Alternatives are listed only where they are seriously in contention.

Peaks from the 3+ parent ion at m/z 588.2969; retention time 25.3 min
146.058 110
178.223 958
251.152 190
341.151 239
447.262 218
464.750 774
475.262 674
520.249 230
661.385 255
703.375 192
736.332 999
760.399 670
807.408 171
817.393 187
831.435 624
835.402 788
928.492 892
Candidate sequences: {"HIGPDTDVPAGDIGVSGR": "90%"}
PTMs: none
Elemental formula: C74H119N23O27
Precursor mass error: +2.4 ppm
Explained intensity: 78%
Labelled peaks: {"251.152": "b2", "464.750": "y10^2+", "475.262": "y5", "520.249": "b5", "703.375": "y7", "736.332": "b7", "760.399": "y8", "807.408": "a8", "817.393": "b8-H2O", "831.435": "y9", "835.402": "b8", "928.492": "y10"}

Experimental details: In terms of species, the sample is from Pyropia haitanensis. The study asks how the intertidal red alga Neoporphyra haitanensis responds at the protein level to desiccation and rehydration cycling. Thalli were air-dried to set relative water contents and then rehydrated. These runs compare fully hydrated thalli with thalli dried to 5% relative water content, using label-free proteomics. Freeze-dried thalli lysed in SDT buffer, acetone-precipitated, trypsin-digested, desalted; peptides fractionated and analysed by nano-LC (Easy-nLC 1200, PepMap C18) MS/MS on an Orbitrap Fusion Lumos; label-free quantification. The sample: material: thalli; treatment: hydrated (control). Enzyme: trypsin. These are HCD spectra acquired on Orbitrap Fusion Lumos.